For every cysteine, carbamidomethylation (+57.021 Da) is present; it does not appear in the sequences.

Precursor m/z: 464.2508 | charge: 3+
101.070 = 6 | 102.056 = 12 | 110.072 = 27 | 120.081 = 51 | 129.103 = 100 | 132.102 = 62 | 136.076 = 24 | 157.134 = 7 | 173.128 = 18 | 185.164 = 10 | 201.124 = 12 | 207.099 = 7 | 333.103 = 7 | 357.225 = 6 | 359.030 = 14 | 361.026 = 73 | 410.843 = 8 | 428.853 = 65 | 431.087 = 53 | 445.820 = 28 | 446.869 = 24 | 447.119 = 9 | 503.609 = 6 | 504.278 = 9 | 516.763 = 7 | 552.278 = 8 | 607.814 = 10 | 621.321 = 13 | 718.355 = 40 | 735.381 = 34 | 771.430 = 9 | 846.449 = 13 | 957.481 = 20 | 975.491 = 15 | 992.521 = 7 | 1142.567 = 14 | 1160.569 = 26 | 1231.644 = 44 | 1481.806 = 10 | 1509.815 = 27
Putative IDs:
1. SIRETMKEQGVL | firm, 99%
Modified residues: none
Calculated mass: 1389.7286 Da
Mass error: +1.4 ppm
Explained intensity: 28%
Observed mass: 1389.731 Da
Assigned peaks: 132.102: y1; 718.355: b6; 1160.569: b10; 957.481: b8-H2O; 173.128: a2; 975.491: b8; 1142.567: b10-H2O; 621.321: b11-H2O(2+); 846.449: b7; 201.124: b2; 102.056: imm E; 552.278: b9(2+); 357.225: b3; 101.070: imm Q

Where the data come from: The sample was prepared from Mus musculus. There was no protease digestion in this experiment. MS instrument: Q Exactive.